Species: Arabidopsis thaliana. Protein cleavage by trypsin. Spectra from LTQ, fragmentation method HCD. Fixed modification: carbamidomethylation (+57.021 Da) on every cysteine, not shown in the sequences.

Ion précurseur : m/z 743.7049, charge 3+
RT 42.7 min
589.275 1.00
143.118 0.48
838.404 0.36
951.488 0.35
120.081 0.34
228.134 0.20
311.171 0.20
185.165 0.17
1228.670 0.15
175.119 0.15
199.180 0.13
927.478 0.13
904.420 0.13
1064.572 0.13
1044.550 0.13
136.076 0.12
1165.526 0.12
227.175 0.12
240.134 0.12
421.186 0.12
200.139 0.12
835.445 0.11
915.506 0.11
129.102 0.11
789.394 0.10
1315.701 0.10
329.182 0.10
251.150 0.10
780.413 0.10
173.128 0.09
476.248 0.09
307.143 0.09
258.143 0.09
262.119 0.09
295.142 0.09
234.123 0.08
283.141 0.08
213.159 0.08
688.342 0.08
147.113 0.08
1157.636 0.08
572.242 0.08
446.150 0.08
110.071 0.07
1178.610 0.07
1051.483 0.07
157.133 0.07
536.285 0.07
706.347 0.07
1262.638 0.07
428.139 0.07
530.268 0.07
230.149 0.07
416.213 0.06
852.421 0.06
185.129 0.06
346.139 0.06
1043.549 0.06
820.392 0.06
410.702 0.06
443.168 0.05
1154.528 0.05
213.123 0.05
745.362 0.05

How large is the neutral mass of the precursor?
First m/z − 1.00728, then × 3: 2228.093 Da.

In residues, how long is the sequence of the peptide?
It contains 20 residues.

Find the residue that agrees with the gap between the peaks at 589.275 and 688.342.
The gap amounts to 99.067; the matching residue is valine (V) at residue mass 99.068.

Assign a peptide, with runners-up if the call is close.
1. HLGVETSNIINFDTVPANCK (99%)

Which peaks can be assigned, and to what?
| m/z | ion |
|---|---|
| 110.071 | imm H |
| 120.081 | imm F |
| 129.102 | y1-18 |
| 147.113 | y1 |
| 199.180 | II-28 internal |
| 200.139 | NI-28 internal |
| 227.175 | II internal |
| 228.134 | NI internal |
| 234.123 | NF-28 internal |
| 251.150 | b2 |
| 262.119 | NF internal |
| 283.141 | PAN internal |
| 295.142 | y5^2 |
| 307.143 | y2 |
| 410.702 | b8-18^2 |
| 416.213 | TSNI internal |
| 421.186 | y3 |
| 443.168 | PANC internal |
| 476.248 | b9^2 |
| 536.285 | b5 |
| 589.275 | y5 |
| 688.342 | y6 |
| 706.347 | b7-18 |
| 789.394 | y7 |
| 820.392 | b8-18 |
| 838.404 | b8 |
| 904.420 | y8 |
| 951.488 | b9 |
| 1051.483 | y9 |
| 1064.572 | b10 |
| 1165.526 | y10 |
| 1178.610 | b11 |

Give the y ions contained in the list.
y1, y2, y3, y5, y6, y7, y8, y9 and y10.

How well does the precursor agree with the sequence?
Calculation gives m/z 743.7038, hence an error of +1.5 ppm.